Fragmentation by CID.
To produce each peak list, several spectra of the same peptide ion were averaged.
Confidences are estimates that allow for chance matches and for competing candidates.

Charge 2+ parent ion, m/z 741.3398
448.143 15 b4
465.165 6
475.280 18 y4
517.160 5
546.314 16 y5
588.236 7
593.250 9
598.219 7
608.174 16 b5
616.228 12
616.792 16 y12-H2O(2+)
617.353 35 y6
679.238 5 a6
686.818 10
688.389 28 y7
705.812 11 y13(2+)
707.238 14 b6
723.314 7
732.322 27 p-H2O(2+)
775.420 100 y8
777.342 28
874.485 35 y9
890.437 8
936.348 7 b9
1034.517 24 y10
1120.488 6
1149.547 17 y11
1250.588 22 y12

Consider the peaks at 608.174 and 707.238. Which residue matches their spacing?
Observed difference: 99.064. Matching residue: valine (V). Residue mass: 99.068.

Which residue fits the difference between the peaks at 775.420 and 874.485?
The spacing comes out at 99.065. That corresponds to valine (V), residue mass 99.068.

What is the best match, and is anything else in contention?
AC[Carbamidomethyl]TDC[Carbamidomethyl]VSAAASQLK (prob. 99%)